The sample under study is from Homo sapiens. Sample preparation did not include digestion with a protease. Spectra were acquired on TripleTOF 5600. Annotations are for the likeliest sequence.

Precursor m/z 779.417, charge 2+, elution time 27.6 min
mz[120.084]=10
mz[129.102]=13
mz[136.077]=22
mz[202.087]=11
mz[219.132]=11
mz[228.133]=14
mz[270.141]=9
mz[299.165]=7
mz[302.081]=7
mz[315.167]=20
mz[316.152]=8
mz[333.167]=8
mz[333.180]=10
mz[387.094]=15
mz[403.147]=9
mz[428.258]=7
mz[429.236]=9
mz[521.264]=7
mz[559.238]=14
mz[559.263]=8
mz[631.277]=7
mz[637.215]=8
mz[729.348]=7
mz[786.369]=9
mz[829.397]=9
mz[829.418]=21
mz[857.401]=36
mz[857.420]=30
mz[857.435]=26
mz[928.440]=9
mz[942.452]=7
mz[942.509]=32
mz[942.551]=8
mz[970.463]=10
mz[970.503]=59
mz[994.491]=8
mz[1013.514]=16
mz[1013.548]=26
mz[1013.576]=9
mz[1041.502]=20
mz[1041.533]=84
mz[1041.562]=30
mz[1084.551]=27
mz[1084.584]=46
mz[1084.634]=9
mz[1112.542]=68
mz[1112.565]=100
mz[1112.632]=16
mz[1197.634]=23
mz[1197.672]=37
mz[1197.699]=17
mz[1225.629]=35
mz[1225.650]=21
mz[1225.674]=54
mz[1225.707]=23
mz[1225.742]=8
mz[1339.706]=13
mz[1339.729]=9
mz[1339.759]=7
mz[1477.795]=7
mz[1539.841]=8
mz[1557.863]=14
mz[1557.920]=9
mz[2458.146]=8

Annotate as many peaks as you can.
219.13	y2
333.18	y3
403.15	b4
559.24	b5
729.35	b7
786.37	b8
857.42	b9
970.50	b10
1041.53	b11
521.26	b11^2
1112.57	b12
1225.65	b13
1339.71	b14
315.17	y3-H2O
316.15	y3-NH3
428.26	y4-H2O
429.24	y4-NH3
829.42	a9
228.13	int LGG

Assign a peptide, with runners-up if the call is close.
ASEDRLGGAIAAINSI, probability 99%

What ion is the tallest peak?
Peak m/z 1112.565 -> b12: the first 12 residues (ASEDRLGGAIAA), charge 1+.

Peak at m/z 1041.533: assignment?
The m/z 1041.533 peak is b11, meaning the first 11 residues (ASEDRLGGAIA), charge 1+.

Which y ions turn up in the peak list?
y2 and y3.